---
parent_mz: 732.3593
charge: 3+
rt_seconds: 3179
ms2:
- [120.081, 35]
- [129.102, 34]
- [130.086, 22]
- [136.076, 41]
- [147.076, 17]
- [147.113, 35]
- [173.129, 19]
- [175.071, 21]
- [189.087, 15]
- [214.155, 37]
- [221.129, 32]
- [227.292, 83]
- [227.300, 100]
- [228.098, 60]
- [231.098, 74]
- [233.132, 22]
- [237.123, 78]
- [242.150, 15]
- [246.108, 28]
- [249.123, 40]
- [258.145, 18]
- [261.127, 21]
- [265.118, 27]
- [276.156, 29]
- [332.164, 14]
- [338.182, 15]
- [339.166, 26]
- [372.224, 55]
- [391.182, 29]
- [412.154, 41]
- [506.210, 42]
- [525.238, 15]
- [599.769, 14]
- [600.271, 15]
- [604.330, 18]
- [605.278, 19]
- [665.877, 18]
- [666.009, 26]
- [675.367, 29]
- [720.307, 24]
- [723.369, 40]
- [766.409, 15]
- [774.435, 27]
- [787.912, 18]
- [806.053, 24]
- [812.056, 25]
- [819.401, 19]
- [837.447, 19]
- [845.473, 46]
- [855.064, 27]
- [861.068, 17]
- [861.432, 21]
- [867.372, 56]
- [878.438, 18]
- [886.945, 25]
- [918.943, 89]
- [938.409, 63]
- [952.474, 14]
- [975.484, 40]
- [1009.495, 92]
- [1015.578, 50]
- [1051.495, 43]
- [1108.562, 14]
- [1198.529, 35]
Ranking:
* SSALDM(ox)EN(deam)FRTEVNVLPGAK	80%
* SSALDM(ox)ENFRTEVN(deam)VLPGAK	10%
Source protein: Inter-alpha-trypsin inhibitor heavy chain H2 (ITIH2, P19823)
Position in protein: 157-176
Taxon: Homo sapiens
Observed mass: 2194.056 Da
Fragment matches (top candidate):
147.113 y(1)
372.224 y(4)
665.877 y(12)^2
787.912 y(14)^2
861.432 y(15)^2
918.943 y(16)^2
975.484 y(17)^2
175.071 b(2)
246.108 b(3)
129.102 y(1)-18
130.086 y(1)-17
258.145 y(3)-17
886.945 y(16)-64^2
228.098 b(3)-18
147.076 a(2)
120.081 immonium F

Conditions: Sampled organism(s): Homo sapiens. Enzymatic digestion was performed using trypsin. Mass spectrometer: Orbitrap Exploris 480. Fragmentation method: HCD.